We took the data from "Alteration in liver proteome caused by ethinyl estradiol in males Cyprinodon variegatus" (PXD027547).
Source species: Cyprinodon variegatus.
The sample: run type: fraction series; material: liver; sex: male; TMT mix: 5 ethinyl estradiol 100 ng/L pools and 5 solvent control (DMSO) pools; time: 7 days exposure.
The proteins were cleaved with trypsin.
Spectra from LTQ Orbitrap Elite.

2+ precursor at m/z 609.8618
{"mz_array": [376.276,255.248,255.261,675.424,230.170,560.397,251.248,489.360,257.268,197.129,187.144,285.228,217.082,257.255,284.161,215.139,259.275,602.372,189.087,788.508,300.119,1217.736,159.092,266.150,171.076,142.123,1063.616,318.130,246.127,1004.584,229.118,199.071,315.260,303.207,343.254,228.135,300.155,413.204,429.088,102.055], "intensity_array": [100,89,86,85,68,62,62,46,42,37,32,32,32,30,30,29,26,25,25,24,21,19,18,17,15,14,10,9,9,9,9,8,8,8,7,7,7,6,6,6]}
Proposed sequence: LTSEIDAIK(+229.16) (confidence 0.99)
Theoretical neutral mass: 1217.7070 Da | Precursor error: +1.7 ppm | Share of listed intensity explained: 49% | Cleavages seen: 6 of 8 | Order not shown by the fragments: L1-T2, S3-E4
Annotation: 102.055 E immonium, 187.144 a2+, 197.129 b2-H2O+, 215.139 b2+, 230.170 whole tag, 284.161 b3-H2O+, 300.119 int(TSE-H2O), 300.155 int(IDA), 318.130 int(TSE), 376.276 y1+, 413.204 b4-H2O+, 489.360 y2+, 560.397 y3+, 675.424 y4+, 788.508 y5+, 1004.584 y7+